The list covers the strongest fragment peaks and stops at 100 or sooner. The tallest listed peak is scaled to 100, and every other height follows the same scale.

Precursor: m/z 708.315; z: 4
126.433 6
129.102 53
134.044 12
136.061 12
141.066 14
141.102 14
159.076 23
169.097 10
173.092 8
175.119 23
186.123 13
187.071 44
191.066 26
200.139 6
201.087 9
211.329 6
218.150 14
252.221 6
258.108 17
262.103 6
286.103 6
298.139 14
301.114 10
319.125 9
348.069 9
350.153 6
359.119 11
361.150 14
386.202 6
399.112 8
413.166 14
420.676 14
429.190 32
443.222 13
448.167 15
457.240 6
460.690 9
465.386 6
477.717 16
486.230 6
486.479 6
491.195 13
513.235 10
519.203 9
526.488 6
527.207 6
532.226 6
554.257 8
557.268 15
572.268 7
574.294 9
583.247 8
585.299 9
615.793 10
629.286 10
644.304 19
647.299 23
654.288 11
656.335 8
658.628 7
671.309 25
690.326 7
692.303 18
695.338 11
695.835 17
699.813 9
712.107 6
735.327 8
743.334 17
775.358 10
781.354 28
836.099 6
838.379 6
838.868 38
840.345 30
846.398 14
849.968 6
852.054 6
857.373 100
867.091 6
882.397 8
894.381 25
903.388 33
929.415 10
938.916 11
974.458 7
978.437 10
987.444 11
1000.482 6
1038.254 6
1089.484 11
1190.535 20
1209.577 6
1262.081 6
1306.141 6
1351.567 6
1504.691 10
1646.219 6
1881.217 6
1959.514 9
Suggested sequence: ADAGKEGNNPAEN[Deamidated]GDAKTDQAQKAEGAGD, 0.99
Chemical formula: C111H176N36O51
Backbone bonds with an ion: 25 of 28
Annotated peaks: 134.044 = y1 | 191.066 = y2 | 262.103 = y3 | 319.125 = y4 | 448.167 = y5 | 519.203 = y6 | 647.299 = y7 | 775.358 = y8 | 846.398 = y9 | 974.458 = y10 | 1089.484 = y11 | 1190.535 = y12 | 695.338 = y14^2 | 1504.691 = y15 | 781.354 = y16^2 | 838.868 = y17^2 | 903.388 = y18^2 | 938.916 = y19^2 | 987.444 = y20^2 | 658.628 = y20^3 | 187.071 = b2 | 258.108 = b3 | 443.222 = b5 | 572.268 = b6 | 629.286 = b7 | 743.334 = b8 | 857.373 = b9 | 429.190 = b9^2 | 477.717 = b10^2 | 513.235 = b11^2 | 301.114 = y4-H2O | 894.381 = y18-H2O^2 | 978.437 = y20-H2O^2 | 554.257 = b6-H2O | 840.345 = b9-NH3 | 420.676 = b9-NH3^2 | 159.076 = a2 | 141.102 = int(PA-CO) | 169.097 = int(PA) | 173.092 = int(AE-CO) | 186.123 = int(GK) | 200.139 = int(AK) | 201.087 = int(AE) | 298.139 = int(PAE) | 359.119 = int(N[Deamidated]GDA) | 386.202 = int(AGKE) | 413.166 = int(PAEN[Deamidated]) | 457.240 = int(QKAE) | 695.835 = y14^2 13C

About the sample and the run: Sample from Homo sapiens. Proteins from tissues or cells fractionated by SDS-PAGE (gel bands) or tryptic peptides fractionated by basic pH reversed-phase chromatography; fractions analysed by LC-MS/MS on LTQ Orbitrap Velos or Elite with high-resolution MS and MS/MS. Conditions of this sample: clinical group: histologically normal; time: fetal; material: heart; extract: basic reversed-phase peptide fractionation; method: basic reversed-phase fractionation, LTQ Orbitrap Elite; fraction: 19. Fragmented by HCD.